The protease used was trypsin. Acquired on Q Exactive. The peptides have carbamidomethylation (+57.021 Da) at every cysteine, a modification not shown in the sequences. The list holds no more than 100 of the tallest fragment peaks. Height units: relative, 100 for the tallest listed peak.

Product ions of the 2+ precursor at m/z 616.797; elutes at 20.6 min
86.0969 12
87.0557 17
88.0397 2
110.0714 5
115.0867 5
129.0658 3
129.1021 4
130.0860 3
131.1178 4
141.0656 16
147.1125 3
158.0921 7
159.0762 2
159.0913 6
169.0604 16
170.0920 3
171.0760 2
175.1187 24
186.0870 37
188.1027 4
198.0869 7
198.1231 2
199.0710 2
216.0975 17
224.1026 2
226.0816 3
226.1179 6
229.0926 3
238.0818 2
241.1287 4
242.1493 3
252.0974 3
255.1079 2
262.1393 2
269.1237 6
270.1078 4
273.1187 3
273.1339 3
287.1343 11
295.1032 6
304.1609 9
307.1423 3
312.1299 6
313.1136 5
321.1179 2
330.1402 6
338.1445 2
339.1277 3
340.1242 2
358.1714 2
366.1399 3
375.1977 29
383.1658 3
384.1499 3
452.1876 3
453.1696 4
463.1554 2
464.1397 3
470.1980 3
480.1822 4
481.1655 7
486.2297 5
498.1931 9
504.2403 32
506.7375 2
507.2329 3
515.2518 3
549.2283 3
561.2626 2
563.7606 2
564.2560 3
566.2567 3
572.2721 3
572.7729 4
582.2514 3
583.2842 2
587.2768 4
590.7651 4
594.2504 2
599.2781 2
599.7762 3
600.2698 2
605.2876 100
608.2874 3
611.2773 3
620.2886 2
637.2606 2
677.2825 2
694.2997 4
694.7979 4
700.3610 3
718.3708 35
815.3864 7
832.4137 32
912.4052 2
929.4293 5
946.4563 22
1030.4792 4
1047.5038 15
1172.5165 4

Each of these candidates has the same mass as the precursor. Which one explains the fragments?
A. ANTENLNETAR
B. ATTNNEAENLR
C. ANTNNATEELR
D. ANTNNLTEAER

ANTNNLTEAER, choice D. Matched b and y ions per candidate: 5 for A, 1 for B, 7 for C and 12 for D.

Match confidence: firm, 99%
Marked peaks: immonium L/I (86.0969) | immonium N (87.0557) | a2 (158.0921) | b2-NH3 (169.0604) | y1 (175.1187) | b2 (186.0870) | int. NT-CO (188.1027) | int. NT-H2O (198.0869) | int. NT (216.0975) | int. NN (229.0926) | b3-H2O (269.1237) | b3-NH3 (270.1078) | b3 (287.1343) | y2 (304.1609) | int. NTN-H2O (312.1299) | int. NTN (330.1402) | y3-NH3 (358.1714) | y3 (375.1977) | b4-H2O (383.1658) | b4-NH3 (384.1499) | y4-H2O (486.2297) | b5-NH3 (498.1931) | y4 (504.2403) | y9-H2O^2 (515.2518) | y10-H2O^2 (572.2721) | y10-H2O^2+i (572.7729) | y5-H2O (587.2768) | y5 (605.2876) | prec-NH3^2 (608.2874) | b6-NH3 (611.2773) | y6-H2O (700.3610) | y6 (718.3708) | y7-NH3 (815.3864) | y7 (832.4137) | b9-NH3 (912.4052) | b9 (929.4293) | y8 (946.4563) | y9-NH3 (1030.4792) | y9 (1047.5038)